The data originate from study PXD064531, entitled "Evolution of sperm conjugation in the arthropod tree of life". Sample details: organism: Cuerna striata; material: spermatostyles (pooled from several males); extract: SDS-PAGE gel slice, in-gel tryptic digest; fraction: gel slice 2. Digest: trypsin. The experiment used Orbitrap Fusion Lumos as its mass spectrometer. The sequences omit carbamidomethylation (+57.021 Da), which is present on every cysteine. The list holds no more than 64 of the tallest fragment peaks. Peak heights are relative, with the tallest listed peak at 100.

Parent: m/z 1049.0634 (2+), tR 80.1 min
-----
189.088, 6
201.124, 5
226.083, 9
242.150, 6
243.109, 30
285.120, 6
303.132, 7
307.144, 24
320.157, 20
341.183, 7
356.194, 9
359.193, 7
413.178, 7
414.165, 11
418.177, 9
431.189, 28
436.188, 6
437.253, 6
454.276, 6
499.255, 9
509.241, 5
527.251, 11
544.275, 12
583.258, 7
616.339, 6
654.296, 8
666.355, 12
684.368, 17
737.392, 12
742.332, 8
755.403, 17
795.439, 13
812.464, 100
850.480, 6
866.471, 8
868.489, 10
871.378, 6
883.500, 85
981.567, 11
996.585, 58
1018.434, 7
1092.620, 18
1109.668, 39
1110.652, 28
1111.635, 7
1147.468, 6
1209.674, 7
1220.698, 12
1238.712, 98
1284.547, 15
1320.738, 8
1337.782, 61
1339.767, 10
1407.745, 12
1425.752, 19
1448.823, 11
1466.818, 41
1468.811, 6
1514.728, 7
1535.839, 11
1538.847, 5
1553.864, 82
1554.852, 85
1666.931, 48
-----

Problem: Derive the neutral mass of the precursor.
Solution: Multiplying (m/z − 1.00728) by 2 gives a neutral mass of 2096.112 Da.

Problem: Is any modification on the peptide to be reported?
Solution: None to report.

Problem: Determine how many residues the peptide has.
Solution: Peptide length = 19 residues.

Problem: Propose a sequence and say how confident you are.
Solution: STNQLSEVELLAPVTRPDK
Assignment confidence: 0.99

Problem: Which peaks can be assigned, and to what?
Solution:
b(2)+	189.088
internal LS	201.124
internal QL	242.150
internal NQ	243.109
b(3)-H2O+	285.120
b(3)+	303.132
y(3)-H2O+	341.183
internal NQL	356.194
y(3)+	359.193
b(4)-H2O+	413.178
b(4)-NH3+	414.165
b(4)+	431.189
internal PVTR	454.276
b(5)-NH3+	527.251
b(5)+	544.275
y(5)+	616.339
internal PVTRPD	666.355
b(7)-H2O+	742.332
y(7)-NH3+	795.439
y(7)+	812.464
y(8)-NH3+	866.471
y(8)+	883.500
y(9)+	996.585
y(10)+	1109.668
y(11)-H2O+	1220.698
y(11)+	1238.712
y(12)+	1337.782
y(13)-H2O+	1448.823
y(13)+	1466.818
y(14)-H2O+	1535.839
y(14)+	1553.864
y(15)+	1666.931

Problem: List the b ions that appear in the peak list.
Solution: b2, b3, b4 and b5.

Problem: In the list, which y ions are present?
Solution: y3, y5, y7, y8, y9, y10, y11, y12, y13, y14 and y15.

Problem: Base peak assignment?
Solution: mz=812.464; ion=y(7)+; description=the last 7 residues (PVTRPDK), charge 1+